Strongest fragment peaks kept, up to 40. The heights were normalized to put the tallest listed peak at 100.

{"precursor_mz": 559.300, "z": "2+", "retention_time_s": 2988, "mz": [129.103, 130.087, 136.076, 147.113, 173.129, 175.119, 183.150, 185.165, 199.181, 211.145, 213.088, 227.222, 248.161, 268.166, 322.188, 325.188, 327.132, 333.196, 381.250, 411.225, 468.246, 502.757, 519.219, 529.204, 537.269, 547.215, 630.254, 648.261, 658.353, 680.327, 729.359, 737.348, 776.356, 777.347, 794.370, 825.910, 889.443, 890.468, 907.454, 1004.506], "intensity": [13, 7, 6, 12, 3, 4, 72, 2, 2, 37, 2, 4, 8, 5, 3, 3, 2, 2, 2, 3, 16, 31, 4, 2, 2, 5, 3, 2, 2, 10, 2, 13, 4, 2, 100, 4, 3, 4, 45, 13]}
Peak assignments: y1+ (147.113); y2+ (248.161); y3+ (411.225); y4+ (468.246); y6+ (680.327); y7+ (737.348); y8+ (794.370); y9+ (907.454); y10+ (1004.506); y10++ (502.757); b2+ (211.145); b4+ (381.250); y1-H2O+ (129.103); y1-NH3+ (130.087); y8-H2O+ (776.356); y8-NH3+ (777.347); y9-H2O+ (889.443); a2+ (183.150); int. PD (213.088); int. PIG (268.166); int. PIGG (325.188); int. GGPD (327.132); int. PIGGPD (537.269); immonium Y (136.076)
Proposed sequence: LPIGGPDGYTK
Match probability: 0.99
Elemental formula: C51H80N12O16; Monoisotopic mass: 1116.5815 Da; Matched intensity: 89%; Backbone bonds with an ion: 9 of 10; From protein: Zona pellucida protein AX 1 precursor (zpax1, A0A8M1PLH2); Location: 347-357; Protein's organism: Danio rerio; Order not shown by the fragments: P6-D7

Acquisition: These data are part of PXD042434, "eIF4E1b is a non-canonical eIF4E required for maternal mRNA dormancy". Species of origin: Danio rerio. Proteolysis was carried out with trypsin. Fragmented by HCD.